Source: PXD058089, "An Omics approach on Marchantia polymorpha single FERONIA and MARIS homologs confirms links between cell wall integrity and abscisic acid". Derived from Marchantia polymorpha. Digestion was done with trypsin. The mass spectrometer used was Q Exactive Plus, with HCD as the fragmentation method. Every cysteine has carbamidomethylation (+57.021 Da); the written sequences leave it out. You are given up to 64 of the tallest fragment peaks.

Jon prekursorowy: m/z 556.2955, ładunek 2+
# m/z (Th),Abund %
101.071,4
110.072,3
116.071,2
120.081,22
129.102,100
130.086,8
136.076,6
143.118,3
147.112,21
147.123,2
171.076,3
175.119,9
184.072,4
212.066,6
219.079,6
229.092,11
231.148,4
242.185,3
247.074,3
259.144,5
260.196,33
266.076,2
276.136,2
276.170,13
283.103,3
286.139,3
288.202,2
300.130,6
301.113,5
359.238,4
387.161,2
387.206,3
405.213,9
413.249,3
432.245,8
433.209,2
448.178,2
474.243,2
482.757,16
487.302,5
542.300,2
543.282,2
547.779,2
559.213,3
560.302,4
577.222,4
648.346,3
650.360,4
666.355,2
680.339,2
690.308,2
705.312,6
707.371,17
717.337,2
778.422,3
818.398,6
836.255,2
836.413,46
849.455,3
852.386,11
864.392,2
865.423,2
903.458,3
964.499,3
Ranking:
1. FKEFQGDIK	99%
Mods: none; Elemental formula: C52H78N12O15; Backbone bonds with an ion: 7 of 8; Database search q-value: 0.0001; Precursor neutral mass: 1110.576 Da
Peak assignments: y1-H2O (129.102), y7 (836.413), y2 (260.196), imm(F) (120.081), y1 (147.112), y6 (707.371), y8++ (482.757), b2 (276.170), b7 (852.386), b3 (405.213), y4 (432.245), y1-NH3 (130.086), y7-H2O (818.398), b2-NH3 (259.144), internal QGD (301.113), imm(Q) (101.071), y5 (560.302), internal GDI (286.139), y8 (964.499), b3-H2O (387.206), y2-H2O (242.185), p-NH3++ (547.779), b5 (680.339), internal FQGD (448.178)